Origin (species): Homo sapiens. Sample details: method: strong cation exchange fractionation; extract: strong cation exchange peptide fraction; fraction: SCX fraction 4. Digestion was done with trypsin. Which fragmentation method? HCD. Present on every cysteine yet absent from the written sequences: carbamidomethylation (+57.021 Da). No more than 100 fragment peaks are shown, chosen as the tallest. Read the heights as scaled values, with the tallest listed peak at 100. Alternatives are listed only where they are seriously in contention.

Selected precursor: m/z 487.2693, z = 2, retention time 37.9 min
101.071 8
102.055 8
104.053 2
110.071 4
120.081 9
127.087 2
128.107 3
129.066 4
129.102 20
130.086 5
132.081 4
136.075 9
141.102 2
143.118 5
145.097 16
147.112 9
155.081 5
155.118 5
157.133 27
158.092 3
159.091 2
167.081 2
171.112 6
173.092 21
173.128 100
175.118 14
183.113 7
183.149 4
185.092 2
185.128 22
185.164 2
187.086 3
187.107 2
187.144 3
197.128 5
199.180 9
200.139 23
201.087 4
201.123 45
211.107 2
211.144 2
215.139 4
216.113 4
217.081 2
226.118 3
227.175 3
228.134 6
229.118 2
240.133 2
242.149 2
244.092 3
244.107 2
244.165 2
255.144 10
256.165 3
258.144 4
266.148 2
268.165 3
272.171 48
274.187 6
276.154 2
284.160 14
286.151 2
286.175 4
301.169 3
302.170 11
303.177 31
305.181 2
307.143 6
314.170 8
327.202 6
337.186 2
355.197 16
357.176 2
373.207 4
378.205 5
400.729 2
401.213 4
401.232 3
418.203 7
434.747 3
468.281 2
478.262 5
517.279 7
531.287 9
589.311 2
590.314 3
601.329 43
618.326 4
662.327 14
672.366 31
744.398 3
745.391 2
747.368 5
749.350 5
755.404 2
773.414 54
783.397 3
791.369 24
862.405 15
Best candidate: SLTALSEPR
Confidence: very strong
Next best: none in contention
Mods: none
Molecular formula: C41H72N12O15
Calculated monoisotopic mass: 972.5240 Da
Explained intensity: 60%
Protein: Retinoic acid-induced protein 1 (RAI1, Q7Z5J4)
Organism: Homo sapiens
Annotated peaks:
m/z 102.06: imm(E)
m/z 145.10: internal TA-CO
m/z 155.08: internal TA-H2O
m/z 157.13: internal AL-CO
m/z 158.09: y1-NH3
m/z 173.09: internal TA
m/z 173.13: a2
m/z 175.12: y1
m/z 183.11: b2-H2O
m/z 185.13: internal AL
m/z 187.14: internal LT-CO
m/z 197.13: internal LT-H2O
m/z 201.12: b2
m/z 215.14: internal LT
m/z 217.08: internal SE
m/z 255.14: y2-NH3
m/z 268.17: internal LTA-H2O
m/z 272.17: y2
m/z 284.16: b3-H2O
m/z 286.18: internal LTA
m/z 301.17: y5^2+
m/z 302.17: b3
m/z 355.20: b4-H2O
m/z 373.21: b4
m/z 378.21: y7-H2O^2+
m/z 401.21: y3
m/z 434.75: y8-H2O^2+
m/z 468.28: b5-H2O
m/z 478.26: p-H2O^2+
m/z 601.33: y5
m/z 672.37: y6
m/z 755.40: y7-H2O
m/z 773.41: y7